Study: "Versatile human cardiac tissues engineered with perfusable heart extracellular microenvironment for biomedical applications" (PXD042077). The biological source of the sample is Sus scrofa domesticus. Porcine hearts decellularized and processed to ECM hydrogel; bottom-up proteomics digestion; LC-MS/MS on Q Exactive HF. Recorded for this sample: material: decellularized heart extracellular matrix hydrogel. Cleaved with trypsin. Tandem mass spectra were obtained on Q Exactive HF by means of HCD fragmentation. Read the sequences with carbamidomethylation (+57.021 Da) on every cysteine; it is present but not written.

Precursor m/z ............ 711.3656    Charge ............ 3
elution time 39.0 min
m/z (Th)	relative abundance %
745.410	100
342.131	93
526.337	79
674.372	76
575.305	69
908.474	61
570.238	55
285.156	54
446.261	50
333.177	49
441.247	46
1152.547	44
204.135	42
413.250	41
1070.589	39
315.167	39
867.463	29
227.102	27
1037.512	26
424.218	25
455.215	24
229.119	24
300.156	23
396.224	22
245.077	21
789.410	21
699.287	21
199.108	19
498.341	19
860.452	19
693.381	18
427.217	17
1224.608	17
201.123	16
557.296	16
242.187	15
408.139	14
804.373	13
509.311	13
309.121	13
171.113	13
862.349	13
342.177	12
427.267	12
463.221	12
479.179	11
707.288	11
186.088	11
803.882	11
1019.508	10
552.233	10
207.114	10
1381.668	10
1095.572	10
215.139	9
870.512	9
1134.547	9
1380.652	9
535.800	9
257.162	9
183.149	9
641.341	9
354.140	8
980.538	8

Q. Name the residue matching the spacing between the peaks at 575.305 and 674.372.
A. The separation is 99.067, consistent with valine (V) at residue mass 99.068.

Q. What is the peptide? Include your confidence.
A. IKNAVPEDIDEYAVEIEGK
Probability: 0.99

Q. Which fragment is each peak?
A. AV internal = 171.113, NA internal = 186.088, PE-CO internal = 199.108, DI-CO internal = 201.123, y2 = 204.135, PE internal = 227.102, DI internal = 229.119, b2 = 242.187, ED internal = 245.077, NAV internal = 285.156, AVE internal = 300.156, y3-H2O = 315.167, y3 = 333.177, PED internal = 342.131, DEY internal = 408.139, KNAV internal = 413.250, b4 = 427.267, y4 = 446.261, PEDI internal = 455.215, EYAV internal = 463.221, DEYA internal = 479.179, a5 = 498.341, b5-NH3 = 509.311, b5 = 526.337, y5-H2O = 557.296, PEDID internal = 570.238, y5 = 575.305, y6 = 674.372, PEDIDE internal = 699.287, y7 = 745.410, y14++ = 803.882, b8 = 867.463, y8 = 908.474, b9 = 980.538, y9-H2O = 1019.508, y9 = 1037.512, b10 = 1095.572, y10 = 1152.547, b11 = 1224.608, y12 = 1380.652